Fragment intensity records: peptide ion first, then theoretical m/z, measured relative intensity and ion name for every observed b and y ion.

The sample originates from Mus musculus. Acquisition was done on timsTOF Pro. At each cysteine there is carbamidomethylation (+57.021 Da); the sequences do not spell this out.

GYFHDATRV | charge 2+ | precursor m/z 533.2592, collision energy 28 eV
peak 368.160 / 61 = b3
peak 375.235 / 26 = y3
peak 446.272 / 46 = y4
peak 505.219 / 59 = b4
peak 561.299 / 100 = y5
peak 620.246 / 33 = b5
peak 691.283 / 7 = b6
peak 698.358 / 74 = y6
peak 792.331 / 32 = b7
peak 845.426 / 74 = y7
peak 1008.490 / 36 = y8

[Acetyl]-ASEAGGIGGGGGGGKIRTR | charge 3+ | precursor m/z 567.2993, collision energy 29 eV
peak 330.130 / 56 = b3
peak 401.167 / 78 = b4
peak 458.188 / 39 = b5
peak 479.781 / 42 = y10²⁺
peak 508.291 / 43 = y11²⁺
peak 515.210 / 28 = b6
peak 536.802 / 100 = y12²⁺
peak 593.344 / 79 = y13²⁺
peak 621.855 / 33 = y14²⁺
peak 628.294 / 31 = b7
peak 650.366 / 65 = y15²⁺
peak 685.884 / 79 = y16²⁺
peak 750.406 / 48 = y17²⁺
peak 793.922 / 74 = y18²⁺

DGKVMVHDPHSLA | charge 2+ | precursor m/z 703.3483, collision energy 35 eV
peak 301.151 / 48 = b3
peak 400.219 / 57 = b4
peak 427.230 / 28 = y4
peak 524.283 / 100 = y5
peak 531.260 / 62 = b5
peak 630.328 / 41 = b6
peak 639.310 / 12 = y6
peak 767.387 / 26 = b7
peak 776.369 / 34 = y7
peak 875.437 / 33 = y8
peak 882.414 / 40 = b8
peak 1006.477 / 29 = y9

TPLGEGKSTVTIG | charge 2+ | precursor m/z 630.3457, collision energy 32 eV
peak 312.192 / 96 = b3
peak 369.213 / 83 = b4
peak 498.256 / 9 = b5
peak 555.277 / 45 = b6
peak 683.372 / 59 = b7
peak 762.436 / 21 = y8
peak 770.404 / 100 = b8
peak 871.452 / 12 = b9
peak 948.500 / 81 = y10
peak 970.520 / 39 = b10
peak 1061.584 / 38 = y11
peak 1071.568 / 45 = b11

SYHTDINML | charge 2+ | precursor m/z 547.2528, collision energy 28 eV
peak 377.185 / 26 = y3
peak 388.162 / 35 = b3
peak 489.209 / 32 = b4
peak 490.269 / 36 = y4
peak 604.236 / 51 = b5
peak 717.320 / 63 = b6
peak 831.363 / 100 = b7
peak 962.404 / 48 = b8

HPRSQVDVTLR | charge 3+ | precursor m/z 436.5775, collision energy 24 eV
peak 303.659 / 13 = b5²⁺
peak 353.193 / 10 = b6²⁺
peak 389.251 / 9 = y3
peak 391.220 / 8 = b3
peak 410.707 / 12 = b7²⁺
peak 460.241 / 18 = b8²⁺
peak 488.319 / 23 = y4
peak 510.765 / 13 = b9²⁺
peak 537.307 / 9 = y9²⁺
peak 585.833 / 100 = y10²⁺
peak 603.346 / 19 = y5
peak 606.311 / 14 = b5
peak 702.414 / 17 = y6
peak 705.379 / 13 = b6
peak 820.406 / 6 = b7
peak 917.505 / 12 = y8

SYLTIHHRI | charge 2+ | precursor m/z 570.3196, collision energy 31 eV
peak 364.187 / 21 = b3
peak 425.262 / 35 = y3
peak 465.234 / 29 = b4
peak 562.321 / 69 = y4
peak 578.318 / 17 = b5
peak 675.405 / 38 = y5
peak 715.377 / 14 = b6
peak 776.453 / 100 = y6
peak 852.436 / 14 = b7
peak 889.537 / 29 = y7

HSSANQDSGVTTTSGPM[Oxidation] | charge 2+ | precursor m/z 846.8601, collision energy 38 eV
peak 320.127 / 61 = y3
peak 407.159 / 100 = y4
peak 497.210 / 34 = b5
peak 508.207 / 61 = y5
peak 609.255 / 70 = y6
peak 625.269 / 38 = b6
peak 710.303 / 40 = y7
peak 740.296 / 41 = b7
peak 809.371 / 26 = y8
peak 827.328 / 50 = b8
peak 866.392 / 20 = y9
peak 884.349 / 26 = b9
peak 953.424 / 52 = y10
peak 983.418 / 63 = b10
peak 1068.451 / 39 = y11
peak 1084.465 / 37 = b11

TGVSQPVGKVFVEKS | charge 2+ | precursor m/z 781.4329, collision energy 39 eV
peak 345.177 / 70 = b4
peak 363.187 / 54 = y3
peak 462.256 / 38 = y4
peak 473.235 / 100 = b5
peak 609.324 / 46 = y5
peak 669.357 / 53 = b7
peak 708.393 / 39 = y6
peak 836.488 / 47 = y7
peak 854.473 / 22 = b9
peak 893.509 / 49 = y8
peak 953.541 / 58 = b10
peak 992.578 / 40 = y9
peak 1089.630 / 59 = y10